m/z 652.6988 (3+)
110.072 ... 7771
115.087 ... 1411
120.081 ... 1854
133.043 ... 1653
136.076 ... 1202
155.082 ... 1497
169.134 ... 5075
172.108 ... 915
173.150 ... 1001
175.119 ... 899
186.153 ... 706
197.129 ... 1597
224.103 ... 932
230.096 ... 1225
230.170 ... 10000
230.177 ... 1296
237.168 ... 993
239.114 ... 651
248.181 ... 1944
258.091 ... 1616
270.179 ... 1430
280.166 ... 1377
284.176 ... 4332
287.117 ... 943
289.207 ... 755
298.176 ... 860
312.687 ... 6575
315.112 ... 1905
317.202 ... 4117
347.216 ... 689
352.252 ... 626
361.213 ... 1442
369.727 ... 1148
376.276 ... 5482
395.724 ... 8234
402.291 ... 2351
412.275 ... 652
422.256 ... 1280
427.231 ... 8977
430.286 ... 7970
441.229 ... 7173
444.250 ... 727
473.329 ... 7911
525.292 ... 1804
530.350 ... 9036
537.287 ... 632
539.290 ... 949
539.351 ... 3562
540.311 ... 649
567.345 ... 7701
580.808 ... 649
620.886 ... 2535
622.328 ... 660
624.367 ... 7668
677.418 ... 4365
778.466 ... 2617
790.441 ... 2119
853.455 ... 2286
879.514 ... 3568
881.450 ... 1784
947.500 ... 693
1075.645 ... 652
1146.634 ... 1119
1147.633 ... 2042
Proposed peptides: {"[TMT6plex]-SLHGPC[Carbamidomethyl]PVTTFGPK[TMT6plex]": "99%"}
Modifications: a TMT 6/10/11-plex tag on the N-terminus, carbamidomethylation on C6 and a TMT 6/10/11-plex tag on K14
Molecular formula: C83[13C]8H144N20[15N]2O23S
Theoretical neutral mass: 1955.0704 Da
Precursor mass error: +2.1 ppm
Cleavages seen: 12 of 13
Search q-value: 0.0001
Neutral mass: 1955.075 Da
Order taken from the database: P7-V8
Peak annotations: 110.072 is Imm-H, 120.081 is Imm-F, 133.043 is Imm-C(cam), 155.082 is int. GP, 169.134 is int. PV-CO, 197.129 is int. PV, 230.096 is int. PC[Carbamidomethyl]-CO, 230.170 is whole tag, 237.168 is y2++, 258.091 is int. PC[Carbamidomethyl], 280.166 is int. PVT-H2O, 284.176 is b3++, 289.207 is a1+, 298.176 is int. PVT, 312.687 is b4++, 315.112 is int. GPC[Carbamidomethyl], 317.202 is b1+, 361.213 is b5++, 376.276 is y1+, 402.291 is a2+, 412.275 is b2-H2O+, 430.286 is b2+, 441.229 is b6++, 473.329 is y2+, 530.350 is y3+, 539.290 is b8++, 539.351 is a3+, 567.345 is b3+, 580.808 is b9-H2O++, 624.367 is b4+, 677.418 is y4+, 778.466 is y5+, 853.455 is a6+, 879.514 is y6+, 881.450 is b6+

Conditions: Organism(s): Homo sapiens. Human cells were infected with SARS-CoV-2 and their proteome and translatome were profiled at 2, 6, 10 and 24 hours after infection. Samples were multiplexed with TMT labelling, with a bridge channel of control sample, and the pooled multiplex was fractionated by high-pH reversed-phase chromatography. Sample conditions: run type: fraction series; material: cells; fraction: 8. Peptides were generated by digestion with trypsin. Tandem mass spectra were obtained on Q Exactive HF by means of HCD fragmentation.